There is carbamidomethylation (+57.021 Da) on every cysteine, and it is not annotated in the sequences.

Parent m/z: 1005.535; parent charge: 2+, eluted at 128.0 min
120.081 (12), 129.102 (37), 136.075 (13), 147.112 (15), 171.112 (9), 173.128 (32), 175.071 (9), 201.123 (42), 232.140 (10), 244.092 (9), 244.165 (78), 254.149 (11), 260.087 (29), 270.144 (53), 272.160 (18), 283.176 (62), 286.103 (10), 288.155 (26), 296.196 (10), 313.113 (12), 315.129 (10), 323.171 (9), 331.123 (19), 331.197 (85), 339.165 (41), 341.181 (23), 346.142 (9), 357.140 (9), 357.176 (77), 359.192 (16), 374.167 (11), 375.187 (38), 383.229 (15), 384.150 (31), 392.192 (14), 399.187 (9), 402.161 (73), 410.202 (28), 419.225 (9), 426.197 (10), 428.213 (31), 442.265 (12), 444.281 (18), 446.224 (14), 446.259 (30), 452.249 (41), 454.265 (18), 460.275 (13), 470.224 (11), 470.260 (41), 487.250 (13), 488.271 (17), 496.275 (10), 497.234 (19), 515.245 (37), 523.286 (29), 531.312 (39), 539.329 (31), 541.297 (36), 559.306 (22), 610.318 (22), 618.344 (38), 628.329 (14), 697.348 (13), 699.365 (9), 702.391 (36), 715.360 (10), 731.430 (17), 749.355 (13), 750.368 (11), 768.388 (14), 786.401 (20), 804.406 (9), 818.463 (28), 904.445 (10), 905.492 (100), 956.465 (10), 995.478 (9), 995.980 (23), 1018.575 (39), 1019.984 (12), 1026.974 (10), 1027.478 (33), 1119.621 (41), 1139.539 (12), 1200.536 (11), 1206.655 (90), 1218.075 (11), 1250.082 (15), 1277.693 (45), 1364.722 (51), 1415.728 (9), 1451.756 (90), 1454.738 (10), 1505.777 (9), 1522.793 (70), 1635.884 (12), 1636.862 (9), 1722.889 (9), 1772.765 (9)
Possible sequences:
#1 SSLSLASSASTISSLSSLSPK (0.99)
Bonds covered: 19 of 20
From protein: Pleckstrin homology domain-containing family A member 4 (PLEKHA4, Q9H4M7)
Protein positions: 8-28
Protein's organism: Homo sapiens
Assigned peaks:
147.112: y1+
244.165: y2+
331.197: y3+
444.281: y4+
531.312: y5+
618.344: y6+
731.430: y7+
818.463: y8+
905.492: y9+
1018.575: y10+
1119.621: y11+
1206.655: y12+
1277.693: y13+
1364.722: y14+
1451.756: y15+
1522.793: y16+
1635.884: y17+
175.071: b2+
288.155: b3+
375.187: b4+
488.271: b5+
559.306: b6+
804.406: b9+
129.102: y1-H2O+
1505.777: y16-NH3+
270.144: b3-H2O+
357.176: b4-H2O+
470.260: b5-H2O+
541.297: b6-H2O+
628.329: b7-H2O+
715.360: b8-H2O+
786.401: b9-H2O+
460.275: a5+
173.128: int. SL-CO
201.123: int. SL
254.149: int. SLA-H2O
272.160: int. SLA
359.192: int. SLAS

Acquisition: The sample was sourced from Homo sapiens. Recorded for this sample: method: strong cation exchange fractionation; extract: strong cation exchange peptide fraction; fraction: SCX fraction 5. Digested with trypsin. Fragmentation used: HCD.